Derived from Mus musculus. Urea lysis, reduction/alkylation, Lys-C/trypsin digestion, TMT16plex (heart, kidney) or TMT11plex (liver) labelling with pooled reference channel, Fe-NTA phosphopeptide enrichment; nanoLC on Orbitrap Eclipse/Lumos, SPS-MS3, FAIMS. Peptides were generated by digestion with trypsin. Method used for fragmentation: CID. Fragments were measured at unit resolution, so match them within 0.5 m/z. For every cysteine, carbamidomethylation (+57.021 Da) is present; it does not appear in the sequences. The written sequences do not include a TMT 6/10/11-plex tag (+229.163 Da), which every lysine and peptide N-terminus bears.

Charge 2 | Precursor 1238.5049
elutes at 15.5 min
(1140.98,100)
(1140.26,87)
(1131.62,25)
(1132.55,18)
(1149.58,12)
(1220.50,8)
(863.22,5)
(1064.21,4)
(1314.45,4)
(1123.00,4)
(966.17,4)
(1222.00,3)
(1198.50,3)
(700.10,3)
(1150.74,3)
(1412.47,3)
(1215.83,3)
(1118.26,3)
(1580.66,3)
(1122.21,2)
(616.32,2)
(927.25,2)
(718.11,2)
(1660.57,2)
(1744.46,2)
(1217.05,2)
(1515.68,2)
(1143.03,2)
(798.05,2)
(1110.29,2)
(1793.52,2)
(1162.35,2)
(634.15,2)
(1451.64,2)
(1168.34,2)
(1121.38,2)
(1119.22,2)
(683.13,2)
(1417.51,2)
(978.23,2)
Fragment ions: y3-H2O at 616.32, y3 at 634.15, b4 at 683.13, b5-H3PO4 at 700.10, b5 at 798.05, y5 at 863.22, b6 at 927.25, b7-H3PO4 at 966.17, b7 at 1064.21, y8-H3PO4 at 1118.26, y8-H3PO4 iso1 at 1119.22, b9-H3PO4 at 1162.35, y8-H2O at 1198.50, y10 at 1412.47, y11-H3PO4 at 1451.64, b12-H3PO4 at 1515.68, y12-H3PO4 at 1580.66, y12-H2O at 1660.57, b14-H3PO4 at 1744.46
Best match: GNS[+79.9663]DDEHPVAS[+79.9663]DNDEEK (prob. 0.90)
Chemical formula: C88[13C]8H150N24[15N]2O46P2
Explained intensity: 15%
Measured neutral mass: 2474.995 Da
Order not shown by the fragments: G1-D4, P8-D12, N13-D14, E15-K17